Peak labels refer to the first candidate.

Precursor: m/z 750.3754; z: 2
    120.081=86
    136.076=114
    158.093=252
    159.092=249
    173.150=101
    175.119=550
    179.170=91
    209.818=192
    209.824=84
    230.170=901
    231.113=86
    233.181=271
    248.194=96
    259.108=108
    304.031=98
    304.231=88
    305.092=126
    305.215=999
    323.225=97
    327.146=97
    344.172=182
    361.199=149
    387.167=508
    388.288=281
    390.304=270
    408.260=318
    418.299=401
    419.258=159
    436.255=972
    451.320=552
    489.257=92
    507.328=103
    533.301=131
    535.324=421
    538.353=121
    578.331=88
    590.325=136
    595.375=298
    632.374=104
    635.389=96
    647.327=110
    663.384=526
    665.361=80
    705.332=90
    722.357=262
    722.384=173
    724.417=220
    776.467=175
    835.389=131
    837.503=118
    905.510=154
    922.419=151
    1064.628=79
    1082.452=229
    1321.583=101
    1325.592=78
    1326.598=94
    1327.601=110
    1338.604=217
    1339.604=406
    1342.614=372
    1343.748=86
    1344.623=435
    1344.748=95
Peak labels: 175.119 is y(1) +R, 361.199 is y(2) +W, 489.257 is y(3) +Q, 647.327 is y(5) +GT, 835.389 is y(7) +GM, 922.419 is y(8) +S, 1082.452 is y(9) +C(cam), 418.299 is b(1) +(tmtpro)-I, 578.331 is b(2) +C(cam), 665.361 is b(3) +S, 722.384 is b(4) +G, 158.093 is y(1)-NH3, 344.172 is y(2)-NH3, 390.304 is a(1), 305.092 is int C(cam)SG, 159.092 is imm. W, 305.215 is tag ion
First choice: (tmtpro)-IC(cam)SGMGTQWR, probability 99%
Calculated monoisotopic mass: 1498.7345 Da; Matched intensity: 29%; Cleavages seen: 8 of 9; Species: Rattus norvegicus; Peptide ends: one end was not made by the enzyme; Order not shown by the fragments: G6-T7

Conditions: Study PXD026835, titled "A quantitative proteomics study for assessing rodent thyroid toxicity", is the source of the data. Organism of origin: Rattus norvegicus. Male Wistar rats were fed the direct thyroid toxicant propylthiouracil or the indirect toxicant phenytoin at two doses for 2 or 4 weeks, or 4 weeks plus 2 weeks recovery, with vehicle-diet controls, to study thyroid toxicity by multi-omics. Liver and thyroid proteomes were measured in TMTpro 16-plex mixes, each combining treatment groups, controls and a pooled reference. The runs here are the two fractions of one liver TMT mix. The sample: strain: Wistar (RjHan:WI), male; material: liver; fraction: 1. Proteolysis: trypsin. Mass spectrometer: Q Exactive HF. Fragmentation method: HCD.